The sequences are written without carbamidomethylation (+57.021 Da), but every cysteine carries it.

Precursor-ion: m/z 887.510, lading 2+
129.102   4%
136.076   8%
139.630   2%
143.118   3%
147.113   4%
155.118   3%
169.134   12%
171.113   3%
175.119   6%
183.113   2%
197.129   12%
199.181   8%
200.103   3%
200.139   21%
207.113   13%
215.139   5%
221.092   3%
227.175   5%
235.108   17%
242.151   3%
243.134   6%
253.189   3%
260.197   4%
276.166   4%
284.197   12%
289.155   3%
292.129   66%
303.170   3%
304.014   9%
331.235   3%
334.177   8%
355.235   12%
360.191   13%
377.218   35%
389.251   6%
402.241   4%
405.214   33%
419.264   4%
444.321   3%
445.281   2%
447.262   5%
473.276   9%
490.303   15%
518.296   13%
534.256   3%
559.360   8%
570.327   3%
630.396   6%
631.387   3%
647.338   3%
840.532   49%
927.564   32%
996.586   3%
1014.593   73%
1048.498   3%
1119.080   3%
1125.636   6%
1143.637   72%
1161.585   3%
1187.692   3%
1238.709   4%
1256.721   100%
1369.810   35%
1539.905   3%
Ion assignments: 175.119 y1 +R, 276.166 y2 +T, 389.251 y3 +L, 559.360 y5 +GL, 630.396 y6 +A, 840.532 y8 +PL, 927.564 y9 +S, 1014.593 y10 +S, 1143.637 y11 +E, 1256.721 y12 +L, 1369.810 y13 +I, 1539.905 y15 +GL, 235.108 b2 +AY, 292.129 b3 +G, 405.214 b4 +L, 518.296 b5 +I, 631.387 b6 +L, 996.586 y10-H2O, 1125.636 y11-H2O, 1238.709 y12-H2O, 207.113 a2, 377.218 a4, 490.303 a5, 143.118 int GL-CO, 171.113 int GL, 197.129 int LT-H2O, 199.181 int LI-CO, 215.139 int LT, 221.092 int YG, 227.175 int LI, 242.151 int LAG, 243.134 int LE, 284.197 int GLI, 334.177 int YGL, 355.235 int LAGL, 447.262 int YGLI, 136.076 imm. Y
Best hit: AYGLILESSPLAGLLTR, 99%
PTMs: none; Elemental formula: C81H136N20O24; Calculated mass: 1773.0036 Da; Bonds covered: 13 of 16; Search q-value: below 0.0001; Protein: Thiol peroxidase (tpx, A0AAI8MN53); Position in protein: 115-131; Precursor neutral mass: 1773.005 Da; Order not fixed by the main ion series: A1-Y2, P10-L11, G13-L14

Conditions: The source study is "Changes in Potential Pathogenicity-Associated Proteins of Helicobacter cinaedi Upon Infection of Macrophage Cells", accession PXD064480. Taxon: Helicobacter cinaedi CCUG 18818 = ATCC BAA-847. Experimental condition: strain: ATCC BAA-847. Proteins were cut into peptides with trypsin. Source instrument: Q Exactive HF.